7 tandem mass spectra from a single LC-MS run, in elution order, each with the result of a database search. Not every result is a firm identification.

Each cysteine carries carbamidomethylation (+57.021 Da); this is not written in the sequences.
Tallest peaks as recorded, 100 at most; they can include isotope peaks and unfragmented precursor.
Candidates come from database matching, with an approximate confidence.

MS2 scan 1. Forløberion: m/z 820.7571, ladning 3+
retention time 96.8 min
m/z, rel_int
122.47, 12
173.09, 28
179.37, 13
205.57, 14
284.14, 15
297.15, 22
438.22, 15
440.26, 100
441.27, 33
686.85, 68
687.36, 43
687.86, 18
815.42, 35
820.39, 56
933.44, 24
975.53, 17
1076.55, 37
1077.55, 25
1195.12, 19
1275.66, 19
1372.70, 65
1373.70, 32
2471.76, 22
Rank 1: TAATQTTGVASVPQAPVHTSDPAPR, fairly high
Explained intensity: 67%; Cleavages seen: 6 of 24; Residues the ladder does not order: T1-A2, A3-V9, A10-V12, Q14-A15, P16-D21, P22-R25
Fragment annotation:
440.26: y4
1076.55: y10
1275.66: y12
1372.70: y13
686.85: y13++
815.42: y16++
173.09: b2
297.15: int. PQA
441.27: y4 M+1
687.36: y13++ M+1
687.86: y13++ M+2
1077.55: y10 M+1

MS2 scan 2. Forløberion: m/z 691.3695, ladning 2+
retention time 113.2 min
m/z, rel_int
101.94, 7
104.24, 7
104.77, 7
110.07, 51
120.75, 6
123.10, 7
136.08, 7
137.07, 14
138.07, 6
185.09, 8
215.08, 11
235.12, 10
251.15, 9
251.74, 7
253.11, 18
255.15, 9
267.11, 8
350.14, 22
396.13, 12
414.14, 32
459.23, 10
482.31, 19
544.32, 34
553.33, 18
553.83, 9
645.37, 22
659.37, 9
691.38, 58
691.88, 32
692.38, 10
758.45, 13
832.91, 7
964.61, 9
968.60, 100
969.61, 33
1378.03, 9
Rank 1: M[Oxidation]EHPLLYPLPR, high
Explained intensity: 58%; Cleavages seen: 5 of 10; Residues the ladder does not order: M1-E2, P4-L5, P8-R11
Fragment annotation:
482.31: y4
645.37: y5
758.45: y6
968.60: y8
553.33: y9++
414.14: b3
255.15: y2-NH3
350.14: b3-CH4SO
396.13: b3-H2O
659.37: precursor-CH4SO++
235.12: int. HP
267.11: int. EH
110.07: imm(H)
136.08: imm(Y)
553.83: y9++ M+1
969.61: y8 M+1

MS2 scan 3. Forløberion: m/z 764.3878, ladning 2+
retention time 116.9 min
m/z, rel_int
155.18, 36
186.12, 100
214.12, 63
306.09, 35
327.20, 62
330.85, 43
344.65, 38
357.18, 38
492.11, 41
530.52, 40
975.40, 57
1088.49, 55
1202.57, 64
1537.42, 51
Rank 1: NVILIDESNPEER, fairly high
Explained intensity: 47%; Cleavages seen: 4 of 12; Residues the ladder does not order: N1-V2, D6-R13
Fragment annotation:
975.40: y8
1088.49: y9
214.12: b2
327.20: b3
186.12: a2

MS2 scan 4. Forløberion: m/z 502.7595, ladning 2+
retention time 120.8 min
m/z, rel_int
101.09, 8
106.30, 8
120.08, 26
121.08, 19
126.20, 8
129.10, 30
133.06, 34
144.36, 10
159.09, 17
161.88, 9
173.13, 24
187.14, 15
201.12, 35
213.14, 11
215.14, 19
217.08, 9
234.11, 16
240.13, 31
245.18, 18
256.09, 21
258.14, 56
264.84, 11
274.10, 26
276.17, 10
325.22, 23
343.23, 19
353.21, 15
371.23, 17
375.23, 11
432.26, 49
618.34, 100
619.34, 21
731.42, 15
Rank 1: GDTLWGLSR, low or GDTLWGISR, very low
Fragment annotation for the first candidate:
375.23: y3
432.26: y4
618.34: y5
731.42: y6
274.10: b3
256.09: b3-H2O
240.13: int. GLS-H2O
258.14: int. GLS
159.09: imm(W)
619.34: y5 M+1

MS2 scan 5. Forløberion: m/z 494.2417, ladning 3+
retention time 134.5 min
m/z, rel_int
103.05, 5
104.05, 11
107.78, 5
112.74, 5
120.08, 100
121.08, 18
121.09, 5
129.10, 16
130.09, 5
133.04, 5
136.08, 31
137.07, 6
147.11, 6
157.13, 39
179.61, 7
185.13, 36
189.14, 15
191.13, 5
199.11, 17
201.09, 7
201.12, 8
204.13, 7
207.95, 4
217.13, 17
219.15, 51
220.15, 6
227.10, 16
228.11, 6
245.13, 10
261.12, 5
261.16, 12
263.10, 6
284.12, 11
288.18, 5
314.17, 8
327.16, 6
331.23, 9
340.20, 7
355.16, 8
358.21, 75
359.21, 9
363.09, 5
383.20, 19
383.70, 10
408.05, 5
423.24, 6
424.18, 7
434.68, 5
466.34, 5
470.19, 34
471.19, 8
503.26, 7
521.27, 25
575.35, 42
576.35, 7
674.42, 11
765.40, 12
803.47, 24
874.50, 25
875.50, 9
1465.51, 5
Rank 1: FVPEGADPFYPGGK, fairly high
Explained intensity: 60%; Cleavages seen: 6 of 13; Residues the ladder does not order: F1-D7, P8-F9
Fragment annotation:
147.11: y1
204.13: y2
261.16: y3
358.21: y4
179.61: y4++
521.27: y5
765.40: y7
383.20: y7++
129.10: y1-H2O
130.09: y1-NH3
340.20: y4-H2O
219.15: a2
199.11: int. PE-CO
217.13: int. PF-CO
227.10: int. PE
245.13: int. PF
261.12: int. YP
284.12: int. PEG
355.16: int. PEGA
470.19: int. PEGAD
120.08: imm(F)
136.08: imm(Y)
121.09: imm(F) M+1
220.15: a2 M+1
228.11: int. PE M+1
359.21: y4 M+1
383.70: y7++ M+1
471.19: int. PEGAD M+1

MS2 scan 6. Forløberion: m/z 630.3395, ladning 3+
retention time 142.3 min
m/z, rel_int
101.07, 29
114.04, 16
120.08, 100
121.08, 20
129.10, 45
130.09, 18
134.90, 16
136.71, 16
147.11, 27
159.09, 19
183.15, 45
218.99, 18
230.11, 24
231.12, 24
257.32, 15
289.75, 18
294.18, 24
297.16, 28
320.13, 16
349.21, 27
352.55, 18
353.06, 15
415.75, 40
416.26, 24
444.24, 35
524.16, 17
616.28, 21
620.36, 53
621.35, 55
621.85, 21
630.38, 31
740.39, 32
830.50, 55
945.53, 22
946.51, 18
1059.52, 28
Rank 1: SKLDPAQFGDPISAITTK, fairly high
Explained intensity: 55%; Cleavages seen: 7 of 17; Residues the ladder does not order: S1-D4, P5-Q7, F8-G9, P11-I12, S13-I15
Fragment annotation:
147.11: y1
349.21: y3
620.36: y6
830.50: y8
415.75: y8++
945.53: y9
444.24: b4
740.39: b7
129.10: y1-H2O
130.09: y1-NH3
297.16: int. PAQ
320.13: int. FGD
616.28: int. PAQFGD
101.07: imm(Q)
120.08: imm(F)
416.26: y8++ M+1

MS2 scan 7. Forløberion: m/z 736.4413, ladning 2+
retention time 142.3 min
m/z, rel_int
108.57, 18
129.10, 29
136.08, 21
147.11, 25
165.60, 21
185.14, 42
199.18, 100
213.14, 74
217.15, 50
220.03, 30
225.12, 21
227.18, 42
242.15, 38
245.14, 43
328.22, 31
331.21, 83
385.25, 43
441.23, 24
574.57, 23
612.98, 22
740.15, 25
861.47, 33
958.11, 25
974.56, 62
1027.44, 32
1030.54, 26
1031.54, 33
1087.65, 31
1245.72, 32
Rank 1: LITGIITDQGVITK, fairly high
Explained intensity: 40%; Cleavages seen: 6 of 13; Residues the ladder does not order: T7-T13
Fragment annotation:
147.11: y1
861.47: y8
974.56: y9
1087.65: y10
1245.72: y12
227.18: b2
328.22: b3
385.25: b4
129.10: y1-H2O
199.18: a2

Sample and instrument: The sample under study is from Physcomitrium patens. The sample: material: protonema; treatment: low light; mixed genotypes: wild type background (plastid roGFP2 sensor line) and gr1 knockout. The enzyme used for digestion was trypsin. Peptides were fragmented with HCD and the spectra were recorded on Q Exactive.